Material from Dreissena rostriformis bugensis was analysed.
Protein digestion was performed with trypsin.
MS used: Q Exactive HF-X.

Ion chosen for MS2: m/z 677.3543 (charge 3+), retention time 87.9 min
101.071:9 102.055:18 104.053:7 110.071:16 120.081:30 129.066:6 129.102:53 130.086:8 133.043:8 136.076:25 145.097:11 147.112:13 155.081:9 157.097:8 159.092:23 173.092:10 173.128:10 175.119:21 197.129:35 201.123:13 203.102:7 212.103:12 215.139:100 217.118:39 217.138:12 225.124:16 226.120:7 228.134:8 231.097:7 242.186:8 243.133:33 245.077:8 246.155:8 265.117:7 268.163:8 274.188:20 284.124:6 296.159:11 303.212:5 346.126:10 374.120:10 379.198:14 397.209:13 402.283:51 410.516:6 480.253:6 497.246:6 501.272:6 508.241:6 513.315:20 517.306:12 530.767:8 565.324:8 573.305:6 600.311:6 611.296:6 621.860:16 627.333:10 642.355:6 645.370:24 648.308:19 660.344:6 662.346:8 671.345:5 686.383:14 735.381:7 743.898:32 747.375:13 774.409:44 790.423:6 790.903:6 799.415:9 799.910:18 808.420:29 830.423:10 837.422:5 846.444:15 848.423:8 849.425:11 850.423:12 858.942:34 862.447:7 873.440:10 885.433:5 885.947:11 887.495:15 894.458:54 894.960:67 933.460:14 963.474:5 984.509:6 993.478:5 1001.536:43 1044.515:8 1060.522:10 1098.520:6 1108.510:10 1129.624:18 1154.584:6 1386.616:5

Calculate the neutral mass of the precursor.
Take the m/z, subtract 1.00728, multiply what remains by 3, and you get 2029.041 Da.

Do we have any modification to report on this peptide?
None.

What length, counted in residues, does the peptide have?
17 residues long.

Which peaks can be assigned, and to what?
101.071 -> imm Q; 102.055 -> a1; 129.102 -> y1-H2O; 130.086 -> y1-NH3; 145.097 -> internal-AT-CO; 147.112 -> y1; 155.081 -> internal-AT-H2O; 173.092 -> internal-AT; 203.102 -> internal-TE-CO; 215.139 -> a2; 225.124 -> b2-H2O; 228.134 -> internal-NI; 231.097 -> internal-TE; 242.186 -> internal-LK; 243.133 -> b2; 245.077 -> internal-ED; 296.159 -> b3-H2O; 303.212 -> y2; 346.126 -> internal-TED; 374.120 -> internal-EDE; 379.198 -> y6-NH3²⁺; 397.209 -> b4-H2O; 402.283 -> y3; 501.272 -> y8²⁺; 517.306 -> y4; 565.324 -> y9²⁺; 621.860 -> y10²⁺; 645.370 -> y5; 671.345 -> prec-H2O³⁺; 686.383 -> y11²⁺; 735.381 -> y12-NH3²⁺; 743.898 -> y12²⁺; 774.409 -> y6; 799.415 -> y13-H2O²⁺; 799.910 -> y13-NH3²⁺; 808.420 -> y13²⁺; 850.423 -> y14-NH3²⁺; 858.942 -> y14²⁺; 885.947 -> y15-NH3²⁺; 887.495 -> y7; 894.458 -> y15²⁺; 894.960 -> y15²⁺ 13C; 933.460 -> b16-H2O²⁺; 984.509 -> y8-NH3; 1001.536 -> y8; 1129.624 -> y9

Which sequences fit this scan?
1. ELATEDELKNIEQDVRK 0.99

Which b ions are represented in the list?
b2.

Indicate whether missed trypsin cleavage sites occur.
2; cleavage was missed after K9 and R16.